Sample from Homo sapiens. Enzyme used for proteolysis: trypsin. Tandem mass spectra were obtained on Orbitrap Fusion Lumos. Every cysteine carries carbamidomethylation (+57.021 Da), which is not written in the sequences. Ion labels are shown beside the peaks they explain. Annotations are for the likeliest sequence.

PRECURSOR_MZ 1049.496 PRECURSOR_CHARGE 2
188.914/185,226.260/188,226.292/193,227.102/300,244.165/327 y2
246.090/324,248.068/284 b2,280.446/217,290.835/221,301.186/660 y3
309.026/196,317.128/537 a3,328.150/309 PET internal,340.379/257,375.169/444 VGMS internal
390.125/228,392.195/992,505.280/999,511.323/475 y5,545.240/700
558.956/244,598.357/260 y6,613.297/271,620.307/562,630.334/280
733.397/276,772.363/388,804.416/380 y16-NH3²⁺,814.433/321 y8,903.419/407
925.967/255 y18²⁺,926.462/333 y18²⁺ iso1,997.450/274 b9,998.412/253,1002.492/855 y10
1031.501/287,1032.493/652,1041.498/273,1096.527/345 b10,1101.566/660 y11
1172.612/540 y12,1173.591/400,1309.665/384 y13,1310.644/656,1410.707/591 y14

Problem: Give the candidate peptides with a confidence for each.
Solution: SCPETLTHAVGMSESPIGPK
How sure: 99%
Not ruled out: none